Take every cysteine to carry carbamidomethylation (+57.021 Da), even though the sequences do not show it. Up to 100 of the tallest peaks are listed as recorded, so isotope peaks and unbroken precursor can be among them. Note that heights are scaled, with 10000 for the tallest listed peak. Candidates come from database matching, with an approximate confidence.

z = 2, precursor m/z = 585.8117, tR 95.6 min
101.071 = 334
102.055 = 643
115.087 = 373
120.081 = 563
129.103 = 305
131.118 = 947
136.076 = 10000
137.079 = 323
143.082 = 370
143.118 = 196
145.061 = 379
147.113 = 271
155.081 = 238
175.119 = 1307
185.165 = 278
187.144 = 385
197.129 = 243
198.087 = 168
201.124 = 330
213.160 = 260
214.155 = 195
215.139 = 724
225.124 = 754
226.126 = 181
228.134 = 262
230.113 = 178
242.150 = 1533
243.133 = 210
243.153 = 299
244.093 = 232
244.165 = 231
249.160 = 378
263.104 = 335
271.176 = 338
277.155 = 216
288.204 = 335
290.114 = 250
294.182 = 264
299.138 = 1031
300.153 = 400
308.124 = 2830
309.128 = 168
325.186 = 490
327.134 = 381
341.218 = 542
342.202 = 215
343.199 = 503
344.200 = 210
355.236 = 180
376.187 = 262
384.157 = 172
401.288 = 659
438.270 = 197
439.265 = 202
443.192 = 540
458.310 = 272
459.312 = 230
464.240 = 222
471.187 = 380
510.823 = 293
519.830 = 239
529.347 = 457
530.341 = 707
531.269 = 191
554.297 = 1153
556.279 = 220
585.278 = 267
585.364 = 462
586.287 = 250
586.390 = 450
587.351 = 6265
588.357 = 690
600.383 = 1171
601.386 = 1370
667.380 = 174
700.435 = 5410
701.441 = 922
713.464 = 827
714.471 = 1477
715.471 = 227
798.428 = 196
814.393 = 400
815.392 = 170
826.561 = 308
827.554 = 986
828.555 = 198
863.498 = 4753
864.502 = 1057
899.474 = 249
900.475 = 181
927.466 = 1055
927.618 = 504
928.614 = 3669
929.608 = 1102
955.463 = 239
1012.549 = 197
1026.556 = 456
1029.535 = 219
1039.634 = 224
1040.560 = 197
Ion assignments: 102.055 -> E immonium, 136.076 -> Y immonium, 137.079 -> Y immonium isotope, 145.061 -> b2, 175.119 -> y1, 215.139 -> internal-EI-CO, 225.124 -> internal-EI-H2O, 226.126 -> internal-EI-H2O isotope, 243.133 -> internal-EI, 249.160 -> internal-YL-CO, 271.176 -> y2-NH3, 277.155 -> internal-YL, 288.204 -> y2, 290.114 -> b3-H2O, 294.182 -> y5++, 299.138 -> internal-YY-CO, 300.153 -> internal-LGE, 308.124 -> b3, 309.128 -> b3 isotope, 327.134 -> internal-YY, 384.157 -> internal-GYY, 401.288 -> y3, 443.192 -> a4, 471.187 -> b4, 700.435 -> y6, 701.441 -> y6 isotope, 863.498 -> y7, 864.502 -> y7 isotope, 1026.556 -> y8
Top hit: SGYYLGEILR (50%); alternatively SGYYLGELLR (50%)

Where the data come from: The proteins were cleaved with trypsin. Frag. method: HCD.